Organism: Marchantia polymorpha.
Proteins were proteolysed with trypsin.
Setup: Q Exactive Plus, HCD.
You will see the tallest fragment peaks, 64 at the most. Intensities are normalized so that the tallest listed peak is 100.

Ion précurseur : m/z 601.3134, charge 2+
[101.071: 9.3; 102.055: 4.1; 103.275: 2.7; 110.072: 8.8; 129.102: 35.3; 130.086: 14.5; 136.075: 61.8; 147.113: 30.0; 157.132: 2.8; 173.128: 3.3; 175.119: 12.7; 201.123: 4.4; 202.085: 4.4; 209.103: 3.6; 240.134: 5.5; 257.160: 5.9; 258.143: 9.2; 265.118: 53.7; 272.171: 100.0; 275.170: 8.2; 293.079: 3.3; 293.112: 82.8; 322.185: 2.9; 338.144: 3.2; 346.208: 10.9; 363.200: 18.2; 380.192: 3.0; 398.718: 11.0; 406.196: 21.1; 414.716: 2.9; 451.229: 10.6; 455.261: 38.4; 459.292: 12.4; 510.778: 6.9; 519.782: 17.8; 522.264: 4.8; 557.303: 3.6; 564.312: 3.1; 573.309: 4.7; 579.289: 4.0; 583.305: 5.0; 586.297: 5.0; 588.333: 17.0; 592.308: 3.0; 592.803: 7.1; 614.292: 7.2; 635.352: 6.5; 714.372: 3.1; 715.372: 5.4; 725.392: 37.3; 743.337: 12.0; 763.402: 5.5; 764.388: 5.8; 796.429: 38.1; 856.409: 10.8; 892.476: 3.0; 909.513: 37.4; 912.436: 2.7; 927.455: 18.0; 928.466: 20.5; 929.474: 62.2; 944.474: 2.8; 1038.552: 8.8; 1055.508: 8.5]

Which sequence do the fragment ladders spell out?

The precursor has m/z 601.3134 and charge 2+, which gives a neutral mass of 1200.612 Da.

y ladder as read from the C-terminus, with water plus a proton (19.018) as the base:
y1 147.113: +128.095 = K
y2 275.170: +128.057 = Q
y3 346.208: +71.038 = A
y4 459.292: +113.084 = L/I
y5 588.333: +129.041 = E
y6 725.392: +137.059 = H
y7 796.429: +71.037 = A
y8 909.513: +113.084 = L/I
y9 1038.552: +129.039 = E
What is left from the last y ion to MH+: 163.07 = Y

b series read N-terminus first; origin at a proton (1.007):
b2 293.112: +292.105 = a gap (could be E + Y, in either order)
b3 406.196: +113.084 = L/I
b5 614.292: +208.096 = a gap (could be A + H, in either order)
b6 743.337: +129.045 = E
b8 927.455: +184.118 = a gap (could be A + L/I, in either order)
b9 1055.508: +128.053 = Q
The gap from the last b ion to the whole peptide (MH+, less water) is 128.10, which corresponds to K

Record: peptide YELAHELAQK, matched; mass 1200.614 Da, calculated. The masses do not tell L from I, so that choice is not read from the ladders.

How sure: 99%
Peaks accounted for: imm Q 101.071, imm E 102.055, imm H 110.072, y1-H2O 129.102, y1-NH3 130.086, imm Y 136.075, y1 147.113, internal AH 209.103, y2-H2O 257.160, y2-NH3 258.143, a2 265.118, y2 275.170, b2 293.112, internal LAH 322.185, internal AHE 338.144, y3 346.208, y6++ 363.200, internal HEL 380.192, y7++ 398.718, b3 406.196, internal ELAH 451.229, y8++ 455.261, y4 459.292, y9-H2O++ 510.778, y9++ 519.782, a5 586.297, y5 588.333, p-H2O++ 592.308, p-NH3++ 592.803, b5 614.292, y6 725.392, b6 743.337, y7 796.429, y8 909.513, b8 927.455, b8 13C 928.466, y9 1038.552, b9 1055.508